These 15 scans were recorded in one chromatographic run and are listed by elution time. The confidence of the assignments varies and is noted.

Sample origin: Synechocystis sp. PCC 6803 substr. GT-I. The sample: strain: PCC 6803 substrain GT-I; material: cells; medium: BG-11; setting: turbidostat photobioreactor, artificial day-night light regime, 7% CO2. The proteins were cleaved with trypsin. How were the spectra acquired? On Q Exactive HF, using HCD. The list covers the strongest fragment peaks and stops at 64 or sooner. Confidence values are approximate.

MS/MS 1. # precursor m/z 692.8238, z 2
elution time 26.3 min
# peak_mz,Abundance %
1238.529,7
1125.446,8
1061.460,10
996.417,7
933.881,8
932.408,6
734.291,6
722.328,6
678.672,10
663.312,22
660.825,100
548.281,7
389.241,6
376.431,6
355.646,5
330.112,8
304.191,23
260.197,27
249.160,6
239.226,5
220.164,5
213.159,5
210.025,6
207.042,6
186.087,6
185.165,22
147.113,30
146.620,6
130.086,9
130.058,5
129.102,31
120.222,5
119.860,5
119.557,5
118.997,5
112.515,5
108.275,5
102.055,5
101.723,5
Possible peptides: {"YLDRN[Deamidated]AM[Oxidation]DELK": "secure, 98%"}
PTMs: deamidation on N5 and oxidation on M7; Source protein: Allophycocyanin subunit beta-18 (apcF, P74551); Residues: 18-28
Interpreted peaks: 102.055 (imm E) | 129.102 (y1-H2O) | 130.086 (y1-NH3) | 147.113 (y1) | 249.160 (a2) | 260.197 (y2) | 389.241 (y3) | 548.281 (b4) | 660.825 (prec-CH4SO++) | 663.312 (b5) | 722.328 (y6) | 932.408 (b8-CH4SO) | 996.417 (b8) | 1061.460 (b9-CH4SO) | 1125.446 (b9) | 1238.529 (b10)

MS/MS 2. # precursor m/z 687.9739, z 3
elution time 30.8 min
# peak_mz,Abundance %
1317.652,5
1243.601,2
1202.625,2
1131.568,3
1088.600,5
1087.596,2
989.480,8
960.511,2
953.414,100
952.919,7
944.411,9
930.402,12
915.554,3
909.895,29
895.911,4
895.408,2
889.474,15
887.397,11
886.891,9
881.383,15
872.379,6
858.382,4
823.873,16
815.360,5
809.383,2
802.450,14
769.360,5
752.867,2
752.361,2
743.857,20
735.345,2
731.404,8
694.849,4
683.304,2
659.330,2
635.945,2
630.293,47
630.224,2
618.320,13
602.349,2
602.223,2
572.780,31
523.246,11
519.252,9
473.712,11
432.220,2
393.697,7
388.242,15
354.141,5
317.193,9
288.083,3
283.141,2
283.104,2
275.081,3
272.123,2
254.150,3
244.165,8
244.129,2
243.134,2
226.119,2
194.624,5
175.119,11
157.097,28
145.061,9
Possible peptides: {"GVSGS[Formyl]C[Carbamidomethyl]NIDVVC[Carbamidomethyl]PEGDGRR": "probable, 90%"}
PTMs: formylation on S5, carbamidomethylation on C6 and carbamidomethylation on C12; Source protein: Protease 1 (P15636); Residues: 206-224
Interpreted peaks: 145.061 (internal-SG) | 157.097 (b2) | 175.119 (y1) | 194.624 (y3++) | 226.119 (b3-H2O) | 243.134 (y4-H2O++) | 244.129 (b3) | 275.081 (internal-C[Carbamidomethyl]N) | 283.141 (b4-H2O) | 388.242 (y3) | 393.697 (y7++) | 473.712 (y8++) | 523.246 (y9++) | 572.780 (y10++) | 630.293 (y11++) | 635.945 (y17+++) | 735.345 (y13-NH3++) | 743.857 (y13++) | 769.360 (y7-NH3) | 815.360 (y14-NH3++) | 823.873 (y14++) | 872.379 (y15-H2O++) | 881.383 (y15++) | 909.895 (y16++) | 953.414 (y17++)

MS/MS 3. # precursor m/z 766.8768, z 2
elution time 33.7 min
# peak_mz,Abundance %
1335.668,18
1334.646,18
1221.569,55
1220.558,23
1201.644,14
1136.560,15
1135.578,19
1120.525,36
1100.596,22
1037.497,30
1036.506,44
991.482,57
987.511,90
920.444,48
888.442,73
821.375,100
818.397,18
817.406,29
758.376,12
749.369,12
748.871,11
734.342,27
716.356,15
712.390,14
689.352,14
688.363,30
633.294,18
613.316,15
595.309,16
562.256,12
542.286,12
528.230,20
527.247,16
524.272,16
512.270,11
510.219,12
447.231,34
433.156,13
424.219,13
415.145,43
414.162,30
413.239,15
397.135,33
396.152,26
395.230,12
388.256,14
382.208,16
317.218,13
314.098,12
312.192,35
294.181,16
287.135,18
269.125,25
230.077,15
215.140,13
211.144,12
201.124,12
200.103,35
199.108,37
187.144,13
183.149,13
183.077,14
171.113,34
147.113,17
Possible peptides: {"DN[Deamidated]TTIVAEGNEAAVK": "favoured, 80%", "another sequence or form": "outside chance, 20%"}
Interpreted peaks: 147.113 (y1) | 314.098 (b3-H2O) | 317.218 (y3) | 388.256 (y4) | 413.239 (internal-IVAE) | 415.145 (b4-H2O) | 433.156 (b4) | 528.230 (b5-H2O) | 542.286 (y11-NH3++) | 688.363 (y7) | 817.406 (y8) | 888.442 (y9) | 987.511 (y10) | 1100.596 (y11) | 1201.644 (y12)

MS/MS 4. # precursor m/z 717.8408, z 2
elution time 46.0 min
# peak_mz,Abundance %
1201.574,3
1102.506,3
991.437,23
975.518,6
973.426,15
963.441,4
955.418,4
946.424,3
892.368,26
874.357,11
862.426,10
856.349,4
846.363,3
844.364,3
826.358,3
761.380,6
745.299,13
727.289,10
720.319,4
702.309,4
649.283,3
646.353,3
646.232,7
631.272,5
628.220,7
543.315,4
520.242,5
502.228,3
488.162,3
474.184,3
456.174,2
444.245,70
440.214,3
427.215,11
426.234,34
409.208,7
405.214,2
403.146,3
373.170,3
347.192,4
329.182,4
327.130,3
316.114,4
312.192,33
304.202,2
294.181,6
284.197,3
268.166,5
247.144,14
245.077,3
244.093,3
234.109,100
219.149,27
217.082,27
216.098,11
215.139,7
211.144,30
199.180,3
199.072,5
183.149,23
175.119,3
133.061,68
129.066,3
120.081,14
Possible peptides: {"FVGTDEAGDVPLTN": "secure, 99%"}
PTMs: none; Source protein: Sll1891 protein (sll1891, P74109); Residues: 239-252
Interpreted peaks: 120.081 (imm F) | 129.066 (internal-AG) | 133.061 (y1) | 183.149 (internal-PL-CO) | 211.144 (internal-PL) | 215.139 (internal-LT) | 216.098 (y2-H2O) | 217.082 (y2-NH3) | 219.149 (a2) | 234.109 (y2) | 244.093 (internal-AGD) | 245.077 (internal-DE) | 247.144 (b2) | 294.181 (internal-PLT-H2O) | 312.192 (internal-PLT) | 316.114 (internal-DEA) | 329.182 (y3-H2O) | 347.192 (y3) | 373.170 (internal-VGTD) | 403.146 (internal-GTDE) | 405.214 (b4) | 426.234 (y4-H2O) | 427.215 (y4-NH3) | 444.245 (y4) | 502.228 (b5-H2O) | 520.242 (b5) | 543.315 (y5) | 631.272 (b6-H2O) | 649.283 (b6) | 702.309 (b7-H2O) | 720.319 (b7) | 874.357 (b9-H2O) | 892.368 (b9) | 963.441 (a10) | 973.426 (b10-H2O) | 991.437 (b10) | 1201.574 (b12)

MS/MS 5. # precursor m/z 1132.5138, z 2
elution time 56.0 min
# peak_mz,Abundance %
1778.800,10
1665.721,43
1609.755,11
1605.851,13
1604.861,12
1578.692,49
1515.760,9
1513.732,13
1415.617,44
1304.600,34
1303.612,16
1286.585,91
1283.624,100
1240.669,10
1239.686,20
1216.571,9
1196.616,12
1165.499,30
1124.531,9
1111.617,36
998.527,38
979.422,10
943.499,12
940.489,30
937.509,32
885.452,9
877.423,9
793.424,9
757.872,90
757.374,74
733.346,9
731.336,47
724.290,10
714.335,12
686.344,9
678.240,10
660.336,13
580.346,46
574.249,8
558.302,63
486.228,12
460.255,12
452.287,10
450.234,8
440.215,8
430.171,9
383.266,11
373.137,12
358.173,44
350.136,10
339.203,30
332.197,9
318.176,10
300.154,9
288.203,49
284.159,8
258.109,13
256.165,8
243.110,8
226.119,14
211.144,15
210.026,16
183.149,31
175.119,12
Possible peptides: {"LN[Deamidated]DAALSYEPETSSAMGFGFR": "probable, 85%", "another sequence or form": "outside chance, 15%"}
PTMs: deamidation on N2; Source protein: Elongation factor 4 (lepA, P74751); Residues: 324-344
Interpreted peaks: 175.119 (y1) | 486.228 (b5) | 686.344 (b7) | 714.335 (y6) | 1286.585 (y12) | 1415.617 (y13) | 1578.692 (y14) | 1665.721 (y15) | 1778.800 (y16)

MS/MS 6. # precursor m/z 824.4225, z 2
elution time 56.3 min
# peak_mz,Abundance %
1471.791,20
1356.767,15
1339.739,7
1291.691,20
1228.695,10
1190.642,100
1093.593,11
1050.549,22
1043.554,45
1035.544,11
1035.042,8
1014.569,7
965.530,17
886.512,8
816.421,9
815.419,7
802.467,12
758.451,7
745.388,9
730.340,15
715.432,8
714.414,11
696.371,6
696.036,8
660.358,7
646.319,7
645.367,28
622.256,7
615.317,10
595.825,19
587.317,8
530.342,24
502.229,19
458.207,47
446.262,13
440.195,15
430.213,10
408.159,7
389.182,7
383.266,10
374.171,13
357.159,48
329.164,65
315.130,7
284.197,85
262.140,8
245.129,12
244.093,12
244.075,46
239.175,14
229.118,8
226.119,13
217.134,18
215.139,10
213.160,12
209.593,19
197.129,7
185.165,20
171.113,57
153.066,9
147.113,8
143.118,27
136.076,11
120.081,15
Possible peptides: {"[Delta:H(2)C(2)]-C[Carbamidomethyl]GLTPQYSGLVALDK": "probable, 90%"}
PTMs: an acetaldehyde adduct on the N-terminus and carbamidomethylation on C1; Source protein: Hydroperoxy fatty acid reductase Gpx2 (gpx2, P73824); Residues: 34-48
Interpreted peaks: 136.076 (imm Y) | 147.113 (y1) | 244.075 (b2) | 262.140 (y2) | 284.197 (internal-LVA) | 329.164 (a3) | 357.159 (b3) | 389.182 (internal-PQY) | 430.213 (a4) | 440.195 (b4-H2O) | 446.262 (y4) | 458.207 (b4) | 587.317 (y11-NH3++) | 595.825 (y11++) | 646.319 (internal-PQYSGL) | 715.432 (y7) | 802.467 (y8) | 815.419 (prec-H2O++) | 965.530 (y9) | 1093.593 (y10) | 1190.642 (y11) | 1291.691 (y12)

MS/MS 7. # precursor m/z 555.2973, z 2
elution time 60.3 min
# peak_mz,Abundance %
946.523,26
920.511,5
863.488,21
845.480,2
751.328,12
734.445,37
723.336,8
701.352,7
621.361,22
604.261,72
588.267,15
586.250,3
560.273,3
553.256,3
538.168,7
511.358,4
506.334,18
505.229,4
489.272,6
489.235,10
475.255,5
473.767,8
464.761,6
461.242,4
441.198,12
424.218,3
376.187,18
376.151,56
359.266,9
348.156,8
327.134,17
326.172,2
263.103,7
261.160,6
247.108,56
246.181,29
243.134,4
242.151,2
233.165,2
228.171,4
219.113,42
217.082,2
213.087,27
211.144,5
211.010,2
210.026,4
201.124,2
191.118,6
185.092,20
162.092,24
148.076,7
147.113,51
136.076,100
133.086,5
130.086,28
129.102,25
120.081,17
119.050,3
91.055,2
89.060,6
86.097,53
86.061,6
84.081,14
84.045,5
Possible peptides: {"[Delta:H(2)C(2)]-YGEIDFLVK": "probable, 85%", "another sequence or form": "outside chance, 15%"}
PTMs: an acetaldehyde adduct on the N-terminus; Source protein: Sll0837 protein (sll0837, P73762); Residues: 252-260
Interpreted peaks: 84.045 (imm E-H2O) | 84.081 (imm K-NH3) | 86.097 (imm L/I) | 120.081 (imm F) | 129.102 (y1-H2O) | 130.086 (y1-NH3) | 136.076 (imm Y) | 147.113 (y1) | 162.092 (a1) | 219.113 (a2) | 228.171 (y2-H2O) | 233.165 (internal-FL-CO) | 243.134 (internal-EI) | 246.181 (y2) | 247.108 (b2) | 261.160 (internal-FL) | 263.103 (internal-DF) | 348.156 (a3) | 359.266 (y3) | 376.151 (b3) | 376.187 (internal-IDF) | 461.242 (a4) | 475.255 (internal-DFLV) | 489.235 (b4) | 489.272 (internal-IDFL) | 505.229 (internal-EIDF) | 506.334 (y4) | 586.250 (b5-H2O) | 604.261 (b5) | 621.361 (y5) | 723.336 (a6) | 734.445 (y6) | 751.328 (b6) | 845.480 (y7-H2O) | 863.488 (y7) | 920.511 (y8)

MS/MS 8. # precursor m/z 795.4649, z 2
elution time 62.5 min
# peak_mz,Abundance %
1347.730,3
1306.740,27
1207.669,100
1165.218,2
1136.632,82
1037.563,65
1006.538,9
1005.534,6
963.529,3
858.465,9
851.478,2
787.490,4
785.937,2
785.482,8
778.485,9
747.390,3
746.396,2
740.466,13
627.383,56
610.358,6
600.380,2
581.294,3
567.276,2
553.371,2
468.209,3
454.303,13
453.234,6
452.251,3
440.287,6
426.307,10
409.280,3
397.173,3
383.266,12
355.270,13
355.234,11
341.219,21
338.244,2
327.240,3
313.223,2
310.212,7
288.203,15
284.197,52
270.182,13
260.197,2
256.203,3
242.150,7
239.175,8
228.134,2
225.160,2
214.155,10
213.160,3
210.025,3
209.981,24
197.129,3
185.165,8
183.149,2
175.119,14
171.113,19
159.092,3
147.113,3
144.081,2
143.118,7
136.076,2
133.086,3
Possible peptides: {"LGIVAVD[Dehydrated]EAIPLELR": "favoured, 80%", "LGIVAVDE[Dehydrated]AIPLELR": "outside chance, 10%"}
The peaks do not settle the modification site.
Source protein: Phycobilisome 32.1 kDa linker polypeptide, phycocyanin-associated, rod 2 (cpcC2, P73204); Residues: 10-24
Interpreted peaks for the first candidate: 143.118 (a2) | 171.113 (b2) | 175.119 (y1) | 185.165 (internal-IV-CO) | 213.160 (internal-IV) | 256.203 (a3) | 270.182 (internal-GIV) | 284.197 (b3) | 288.203 (y2) | 341.219 (internal-GIVA) | 355.270 (a4) | 383.266 (b4) | 397.173 (internal-AVD[Dehydrated]E) | 426.307 (a5) | 454.303 (b5) | 553.371 (b6) | 610.358 (y5-NH3) | 627.383 (y5) | 740.466 (y6) | 1037.563 (y9) | 1136.632 (y10) | 1207.669 (y11) | 1306.740 (y12)

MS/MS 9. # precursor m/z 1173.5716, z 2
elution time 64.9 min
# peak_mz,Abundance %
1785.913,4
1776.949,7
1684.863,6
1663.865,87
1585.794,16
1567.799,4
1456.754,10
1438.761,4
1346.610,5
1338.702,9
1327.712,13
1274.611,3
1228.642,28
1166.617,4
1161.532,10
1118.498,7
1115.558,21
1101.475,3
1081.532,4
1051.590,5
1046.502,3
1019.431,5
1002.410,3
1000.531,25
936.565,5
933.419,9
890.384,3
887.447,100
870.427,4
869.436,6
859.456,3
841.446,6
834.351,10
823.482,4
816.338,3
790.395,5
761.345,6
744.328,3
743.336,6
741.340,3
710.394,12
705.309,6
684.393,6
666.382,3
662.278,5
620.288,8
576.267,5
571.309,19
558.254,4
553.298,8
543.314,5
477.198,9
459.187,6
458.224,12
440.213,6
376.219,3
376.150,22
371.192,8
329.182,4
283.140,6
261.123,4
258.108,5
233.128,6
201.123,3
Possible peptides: {"NAPYDTVEEVLDIPGLS[Formyl]ETQK": "probable, 85%", "another sequence or form": "outside chance, 15%"}
PTMs: formylation on S17; Source protein: Photosystem II extrinsic protein U (psbU, Q55332); Residues: 80-100
Interpreted peaks: 201.123 (internal-TV) | 233.128 (internal-PY-CO) | 261.123 (internal-PY) | 283.140 (b3) | 376.150 (internal-PYD) | 376.219 (y3) | 477.198 (internal-PYDT) | 576.267 (internal-PYDTV) | 620.288 (y5) | 662.278 (b6) | 705.309 (internal-PYDTVE) | 743.336 (b7-H2O) | 761.345 (b7) | 790.395 (y7) | 869.436 (y8-H2O) | 870.427 (y8-NH3) | 887.447 (y8) | 890.384 (b8) | 1000.531 (y9) | 1002.410 (b9-NH3) | 1019.431 (b9) | 1101.475 (b10-NH3) | 1115.558 (y10) | 1118.498 (b10) | 1228.642 (y11) | 1327.712 (y12) | 1346.610 (b12) | 1456.754 (y13) | 1585.794 (y14) | 1684.863 (y15) | 1785.913 (y16)

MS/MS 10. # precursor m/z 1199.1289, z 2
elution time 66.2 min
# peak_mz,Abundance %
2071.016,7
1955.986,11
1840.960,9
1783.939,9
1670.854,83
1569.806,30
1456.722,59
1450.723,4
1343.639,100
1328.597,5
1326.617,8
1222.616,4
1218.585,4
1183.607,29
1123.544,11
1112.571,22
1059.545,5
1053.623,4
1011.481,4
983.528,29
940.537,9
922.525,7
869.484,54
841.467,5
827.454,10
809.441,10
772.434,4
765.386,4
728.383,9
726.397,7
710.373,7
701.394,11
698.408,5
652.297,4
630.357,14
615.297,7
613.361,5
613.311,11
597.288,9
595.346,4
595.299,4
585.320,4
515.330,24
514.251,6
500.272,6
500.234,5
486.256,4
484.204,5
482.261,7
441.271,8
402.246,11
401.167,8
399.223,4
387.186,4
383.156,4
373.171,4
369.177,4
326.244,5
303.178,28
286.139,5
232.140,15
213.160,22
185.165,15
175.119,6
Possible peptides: {"LVLDN[Deamidated]GITLIC[Carbamidomethyl]AENPAADLVAGR at M+1": "probable, 90%"}
PTMs: deamidation on N5 and carbamidomethylation on C11; Source protein: Processing protease (sll2009, P73669); Residues: 10-32
Interpreted peaks: 175.119 (y1) | 185.165 (a2) | 213.160 (b2) | 232.140 (y2) | 286.139 (internal-N[Deamidated]GI) | 303.178 (y3) | 326.244 (b3) | 387.186 (internal-N[Deamidated]GIT) | 399.223 (internal-ADLV) | 401.167 (internal-LDN[Deamidated]G) | 402.246 (y4) | 441.271 (b4) | 515.330 (y5) | 630.357 (y6) | 698.408 (a7) | 701.394 (y7) | 726.397 (b7) | 772.434 (y8) | 809.441 (b8-H2O) | 827.454 (b8) | 869.484 (y9) | 922.525 (b9-H2O) | 940.537 (b9) | 983.528 (y10) | 1053.623 (b10) | 1112.571 (y11) | 1183.607 (y12) | 1326.617 (y13-NH3) | 1343.639 (y13) | 1456.722 (y14) | 1569.806 (y15) | 1670.854 (y16) | 1783.939 (y17) | 1840.960 (y18) | 1955.986 (y19) | 2071.016 (y20)

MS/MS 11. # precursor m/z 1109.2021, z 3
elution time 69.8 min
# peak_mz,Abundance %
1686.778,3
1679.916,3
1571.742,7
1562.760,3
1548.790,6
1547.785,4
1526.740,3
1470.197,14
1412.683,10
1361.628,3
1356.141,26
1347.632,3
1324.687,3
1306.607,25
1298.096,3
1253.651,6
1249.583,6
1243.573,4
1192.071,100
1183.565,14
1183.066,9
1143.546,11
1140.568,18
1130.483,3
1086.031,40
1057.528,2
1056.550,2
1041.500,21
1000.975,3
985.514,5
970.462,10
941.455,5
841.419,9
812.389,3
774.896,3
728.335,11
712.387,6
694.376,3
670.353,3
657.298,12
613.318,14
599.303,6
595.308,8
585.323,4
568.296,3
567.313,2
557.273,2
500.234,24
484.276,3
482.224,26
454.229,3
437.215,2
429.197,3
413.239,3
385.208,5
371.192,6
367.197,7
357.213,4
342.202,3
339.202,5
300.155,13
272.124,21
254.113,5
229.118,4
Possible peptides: {"EAALDIVNDPN[Deamidated]GITRGDC[Carbamidomethyl]SAIVAEIAGYFDR at M+2": "probable, 90%"}
PTMs: deamidation on N11 and carbamidomethylation on C18; Source protein: C-phycocyanin beta subunit (cpcB, Q54714); Residues: 136-166
Interpreted peaks: 229.118 (internal-LD) | 254.113 (b3-H2O) | 272.124 (b3) | 300.155 (internal-ALD) | 342.202 (internal-LDI) | 357.213 (a4) | 367.197 (b4-H2O) | 371.192 (internal-AALD) | 385.208 (b4) | 413.239 (internal-ALDI) | 437.215 (y3) | 482.224 (b5-H2O) | 500.234 (b5) | 585.323 (a6) | 595.308 (b6-H2O) | 613.318 (b6) | 657.298 (y5) | 694.376 (b7-H2O) | 712.387 (b7) | 728.335 (y6) | 841.419 (y7) | 941.455 (b9) | 970.462 (y8) | 1000.975 (y18++) | 1041.500 (y9) | 1057.528 (y19++) | 1086.031 (y20++) | 1140.568 (y10) | 1143.546 (y21++) | 1183.066 (y22-H2O++) | 1183.565 (y22-NH3++) | 1192.071 (y22++) | 1249.583 (y23++) | 1253.651 (y11) | 1298.096 (y24-NH3++) | 1306.607 (y24++) | 1324.687 (y12) | 1347.632 (y25-NH3++) | 1356.141 (y25++) | 1412.683 (y26++) | 1470.197 (y27++) | 1526.740 (y28++) | 1571.742 (y14) | 1686.778 (y15)

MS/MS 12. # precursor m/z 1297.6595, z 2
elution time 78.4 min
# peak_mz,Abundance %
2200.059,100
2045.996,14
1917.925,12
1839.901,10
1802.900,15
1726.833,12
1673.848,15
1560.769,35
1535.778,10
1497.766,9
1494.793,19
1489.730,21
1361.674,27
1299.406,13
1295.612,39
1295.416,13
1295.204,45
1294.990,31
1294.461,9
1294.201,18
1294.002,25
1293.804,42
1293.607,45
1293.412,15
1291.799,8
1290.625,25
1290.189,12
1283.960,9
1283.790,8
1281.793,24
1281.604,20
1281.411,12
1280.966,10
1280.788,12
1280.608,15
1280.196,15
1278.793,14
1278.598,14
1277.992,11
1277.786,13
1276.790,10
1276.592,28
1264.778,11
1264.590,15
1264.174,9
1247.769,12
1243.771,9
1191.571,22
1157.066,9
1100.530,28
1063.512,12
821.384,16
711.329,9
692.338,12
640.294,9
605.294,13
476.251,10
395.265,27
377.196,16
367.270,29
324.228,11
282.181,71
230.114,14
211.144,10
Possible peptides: {"EPLATELLNDANYFTDDAVQILK at M+1": "uncertain, 60%", "another sequence or form": "uncertain, 40%"}
Interpreted peaks: 1264.590 (b12-NH3) | 1497.766 (y13) | 1726.833 (y15) | 1839.901 (y16)

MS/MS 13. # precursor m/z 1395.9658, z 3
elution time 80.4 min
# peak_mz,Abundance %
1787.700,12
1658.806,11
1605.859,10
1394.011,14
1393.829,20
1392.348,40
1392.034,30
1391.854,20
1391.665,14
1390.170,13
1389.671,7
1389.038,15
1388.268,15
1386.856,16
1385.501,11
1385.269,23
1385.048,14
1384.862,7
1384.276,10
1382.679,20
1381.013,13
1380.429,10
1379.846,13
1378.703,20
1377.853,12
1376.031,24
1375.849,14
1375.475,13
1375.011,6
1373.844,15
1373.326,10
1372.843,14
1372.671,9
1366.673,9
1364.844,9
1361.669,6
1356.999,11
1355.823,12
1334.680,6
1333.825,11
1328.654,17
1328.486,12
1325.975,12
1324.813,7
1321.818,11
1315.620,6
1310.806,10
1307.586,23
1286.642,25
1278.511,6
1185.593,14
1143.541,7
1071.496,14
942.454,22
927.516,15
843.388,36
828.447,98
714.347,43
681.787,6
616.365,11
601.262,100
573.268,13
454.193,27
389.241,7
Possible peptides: {"Q[Deamidated]DLNFIEVEALDAQPGDTFMMC[Carbamidomethyl]SDGLTEEVPDNLIEK at M+1": "uncertain, 45%", "QDLN[Deamidated]FIEVEALDAQPGDTFMMC[Carbamidomethyl]SDGLTEEVPDNLIEK at M+1": "outside chance, 10%", "another sequence or form": "uncertain, 45%"}
Interpreted peaks for the first candidate: 389.241 (y3) | 454.193 (b4-H2O) | 601.262 (b5-H2O) | 616.365 (y5) | 714.347 (b6-H2O) | 828.447 (y7) | 843.388 (b7-H2O) | 927.516 (y8) | 942.454 (b8-H2O) | 1071.496 (b9-H2O) | 1185.593 (y10) | 1286.642 (y11) | 1382.679 (y12-NH3) | 1658.806 (y15)

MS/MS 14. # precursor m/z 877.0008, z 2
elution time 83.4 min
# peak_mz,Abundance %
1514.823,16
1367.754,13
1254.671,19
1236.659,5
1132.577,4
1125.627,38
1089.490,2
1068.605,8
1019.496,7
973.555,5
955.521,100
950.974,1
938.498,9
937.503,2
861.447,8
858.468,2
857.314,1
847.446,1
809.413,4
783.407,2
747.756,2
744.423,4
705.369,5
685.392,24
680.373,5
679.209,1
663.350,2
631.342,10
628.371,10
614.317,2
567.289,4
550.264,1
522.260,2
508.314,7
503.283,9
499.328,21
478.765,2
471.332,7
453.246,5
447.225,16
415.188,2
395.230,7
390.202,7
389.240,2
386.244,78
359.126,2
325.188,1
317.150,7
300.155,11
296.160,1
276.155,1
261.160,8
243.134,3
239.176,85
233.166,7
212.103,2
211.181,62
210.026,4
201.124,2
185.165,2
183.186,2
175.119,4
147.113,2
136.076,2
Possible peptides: {"[Delta:H(2)C(2)]-VLFLEGLPNLQNLEK": "probable, 90%"}
PTMs: an acetaldehyde adduct on the N-terminus; Source protein: Bacterioferritin BfrB (bfrB, P73287); Residues: 62-76
Interpreted peaks: 147.113 (y1) | 211.181 (a2) | 212.103 (internal-PN) | 233.166 (internal-LF-CO) | 239.176 (b2) | 243.134 (internal-LE) | 261.160 (internal-LF) | 276.155 (y2) | 300.155 (internal-LEG) | 325.188 (internal-LPN) | 386.244 (b3) | 389.240 (y3) | 390.202 (internal-FLE) | 447.225 (internal-FLEG) | 453.246 (internal-PNLQ) | 471.332 (a4) | 499.328 (b4) | 503.283 (y4) | 567.289 (internal-PNLQN) | 614.317 (y5-NH3) | 628.371 (b5) | 631.342 (y5) | 680.373 (internal-PNLQNL) | 685.392 (b6) | 744.423 (y6) | 858.468 (y7) | 937.503 (y8-H2O) | 938.498 (y8-NH3) | 955.521 (y8) | 1068.605 (y9) | 1125.627 (y10) | 1236.659 (y11-H2O) | 1254.671 (y11) | 1367.754 (y12) | 1514.823 (y13)

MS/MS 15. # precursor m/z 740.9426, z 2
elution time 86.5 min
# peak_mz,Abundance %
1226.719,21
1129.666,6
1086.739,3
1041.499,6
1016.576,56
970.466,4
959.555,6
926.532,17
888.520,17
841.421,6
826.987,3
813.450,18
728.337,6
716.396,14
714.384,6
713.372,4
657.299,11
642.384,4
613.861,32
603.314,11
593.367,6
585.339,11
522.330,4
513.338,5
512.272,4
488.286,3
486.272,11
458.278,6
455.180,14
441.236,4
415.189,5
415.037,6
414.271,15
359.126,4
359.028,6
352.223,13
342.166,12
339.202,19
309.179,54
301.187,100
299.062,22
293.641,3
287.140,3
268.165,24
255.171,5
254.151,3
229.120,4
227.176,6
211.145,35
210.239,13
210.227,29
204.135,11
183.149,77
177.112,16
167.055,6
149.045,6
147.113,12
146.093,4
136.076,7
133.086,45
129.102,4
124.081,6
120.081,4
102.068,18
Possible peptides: {"[Formyl]-IIPIGAFVEVLPGK": "probable, 85%", "another sequence or form": "outside chance, 15%"}
PTMs: formylation on the N-terminus; Source protein: Polyribonucleotide nucleotidyltransferase (pnp, P72659); Residues: 643-656
Interpreted peaks: 120.081 (imm F) | 129.102 (y1-H2O) | 147.113 (y1) | 204.135 (y2) | 227.176 (a2) | 255.171 (b2) | 268.165 (internal-PIG) | 301.187 (y3) | 339.202 (internal-PIGA) | 352.223 (b3) | 414.271 (y4) | 486.272 (internal-PIGAF) | 513.338 (y5) | 522.330 (b5) | 585.339 (internal-PIGAFV) | 593.367 (b6) | 613.861 (y12++) | 642.384 (y6) | 888.520 (y8) | 959.555 (y9) | 1016.576 (y10) | 1129.666 (y11) | 1226.719 (y12)